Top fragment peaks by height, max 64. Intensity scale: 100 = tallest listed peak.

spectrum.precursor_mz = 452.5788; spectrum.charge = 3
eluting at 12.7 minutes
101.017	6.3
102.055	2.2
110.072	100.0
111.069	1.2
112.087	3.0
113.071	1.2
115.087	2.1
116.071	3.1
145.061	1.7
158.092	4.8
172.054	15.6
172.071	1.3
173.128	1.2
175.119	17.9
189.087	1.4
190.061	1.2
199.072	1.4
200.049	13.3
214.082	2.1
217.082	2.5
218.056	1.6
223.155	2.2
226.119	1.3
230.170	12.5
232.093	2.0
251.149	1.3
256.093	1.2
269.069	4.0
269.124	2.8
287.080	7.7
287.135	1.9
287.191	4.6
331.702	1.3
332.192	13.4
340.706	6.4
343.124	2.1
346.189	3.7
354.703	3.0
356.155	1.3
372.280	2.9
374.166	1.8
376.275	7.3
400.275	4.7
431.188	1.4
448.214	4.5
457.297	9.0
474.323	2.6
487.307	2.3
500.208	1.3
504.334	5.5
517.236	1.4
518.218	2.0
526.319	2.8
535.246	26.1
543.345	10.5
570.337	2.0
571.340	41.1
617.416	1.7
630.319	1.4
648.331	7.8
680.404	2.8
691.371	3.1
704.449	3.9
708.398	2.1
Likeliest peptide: [+229.1629]-GLGNHLSGSER (0.99)
Formula: C53[13C]4H95N18[15N]O19 | Error: -0.8 ppm | Matched intensity: 71% | Backbone bonds with an ion: 8 of 10 | Taxon: Homo sapiens | Peptide ends: one end was not made by the enzyme | Order not shown by the fragments: G8-E10
Marked peaks: y1 +R (175.119) | y4 +GSE (448.214) | y5 +S (535.246) | y6 +L (648.331) | b1 +[+229.1629]-G (287.191) | b2 +L (400.275) | b3 +G (457.297) | b4 +N (571.340) | b5 +H (708.398) | b5 2+ (354.703) | y1-NH3 (158.092) | y2-NH3 (287.135) | y3-NH3 (374.166) | y4-NH3 (431.188) | y5-H2O (517.236) | y5-NH3 (518.218) | y6-H2O (630.319) | b5-NH3 (691.371) | b5-NH3 2+ (346.189) | a2 (372.280) | a4 (543.345) | a5 (680.404) | int SG (145.061) | int GN (172.071) | int SE-CO (189.087) | int SE-H2O (199.072) | int SGS-H2O (214.082) | int SE (217.082) | int HL-CO (223.155) | int SGS (232.093) | int HL (251.149) | imm. E (102.055) | imm. H (110.072) | imm. R-NH3 (112.087) | intact tag (230.170)

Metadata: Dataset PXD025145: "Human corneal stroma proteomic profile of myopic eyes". The sample was sourced from Homo sapiens. The digest was prepared with trypsin. These are HCD spectra acquired on Q Exactive.